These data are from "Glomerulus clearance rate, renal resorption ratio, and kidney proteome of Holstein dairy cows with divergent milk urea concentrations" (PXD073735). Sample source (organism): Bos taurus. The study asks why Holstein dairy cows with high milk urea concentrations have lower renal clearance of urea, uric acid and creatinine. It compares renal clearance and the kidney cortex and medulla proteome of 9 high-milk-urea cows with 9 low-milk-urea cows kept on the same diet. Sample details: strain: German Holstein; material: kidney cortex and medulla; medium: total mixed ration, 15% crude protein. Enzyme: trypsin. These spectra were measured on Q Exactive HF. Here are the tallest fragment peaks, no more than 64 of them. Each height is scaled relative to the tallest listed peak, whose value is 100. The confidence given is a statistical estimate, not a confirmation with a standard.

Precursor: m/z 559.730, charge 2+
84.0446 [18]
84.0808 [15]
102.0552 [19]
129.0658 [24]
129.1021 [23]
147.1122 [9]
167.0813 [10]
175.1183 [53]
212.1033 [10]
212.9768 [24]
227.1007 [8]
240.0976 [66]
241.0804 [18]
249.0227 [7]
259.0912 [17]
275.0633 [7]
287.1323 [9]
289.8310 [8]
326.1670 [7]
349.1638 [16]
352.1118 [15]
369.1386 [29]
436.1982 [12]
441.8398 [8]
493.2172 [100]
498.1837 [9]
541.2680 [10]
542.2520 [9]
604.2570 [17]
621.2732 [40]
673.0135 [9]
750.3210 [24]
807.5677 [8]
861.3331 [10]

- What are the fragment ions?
  84.0446 a1 | 102.0552 imm E | 175.1183 y1 | 212.1033 a2 | 240.0976 b2 | 241.0804 int. EE-H2O | 259.0912 int. EE | 349.1638 y2 | 352.1118 b3-NH3 | 369.1386 b3 | 436.1982 y3 | 493.2172 y4 | 498.1837 b4 | 604.2570 y5-NH3 | 621.2732 y5 | 750.3210 y6

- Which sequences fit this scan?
  * (-17.03)-QQEEQGSC(+71.04)R (confidence 0.99)

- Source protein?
  Ectonucleotide pyrophosphatase/phosphodiesterase family member 3 (ENPP3, P15396), residues 47 to 55.